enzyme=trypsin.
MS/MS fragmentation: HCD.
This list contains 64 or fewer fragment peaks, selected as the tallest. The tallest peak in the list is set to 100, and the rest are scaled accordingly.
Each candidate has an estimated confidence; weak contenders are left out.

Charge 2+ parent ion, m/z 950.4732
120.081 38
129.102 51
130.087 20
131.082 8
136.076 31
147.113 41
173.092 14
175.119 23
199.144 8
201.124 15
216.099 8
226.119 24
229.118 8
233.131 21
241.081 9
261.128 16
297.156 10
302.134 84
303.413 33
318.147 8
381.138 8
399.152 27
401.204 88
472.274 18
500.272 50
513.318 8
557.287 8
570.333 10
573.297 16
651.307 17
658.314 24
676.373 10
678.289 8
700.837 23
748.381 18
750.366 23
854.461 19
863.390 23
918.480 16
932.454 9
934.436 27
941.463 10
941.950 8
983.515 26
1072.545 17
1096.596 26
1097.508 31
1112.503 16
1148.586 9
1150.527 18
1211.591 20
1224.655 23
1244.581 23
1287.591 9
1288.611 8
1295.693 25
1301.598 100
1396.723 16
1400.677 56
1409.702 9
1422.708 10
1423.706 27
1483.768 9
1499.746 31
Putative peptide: SDVVVVGFYADKESDAAK
Reliability: 0.99
Alternatives: nothing close
PTMs: none | Chemical formula: C84H130N20O30 | Calculated monoisotopic mass: 1898.9262 Da | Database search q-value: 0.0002 | Residues the ladder does not order: S1-V3, A10-D11, K12-E13, S14-A17
Annotated peaks: [(120.081, "F immonium"), (129.102, "y(1)-18"), (130.087, "y(1)-17"), (136.076, "Y immonium"), (147.113, "y(1)"), (199.144, "int VV"), (201.124, "y(2)-17"), (302.134, "b(3)"), (401.204, "b(4)"), (472.274, "a(5)"), (500.272, "b(5)"), (651.307, "y(12)^2"), (700.837, "y(13)^2"), (748.381, "y(7)"), (750.366, "y(14)^2"), (934.436, "y(9)"), (941.463, "precursor-18^2"), (941.950, "precursor-17^2"), (1097.508, "y(10)"), (1244.581, "y(11)"), (1301.598, "y(12)"), (1400.677, "y(13)"), (1409.702, "b(13)"), (1499.746, "y(14)")]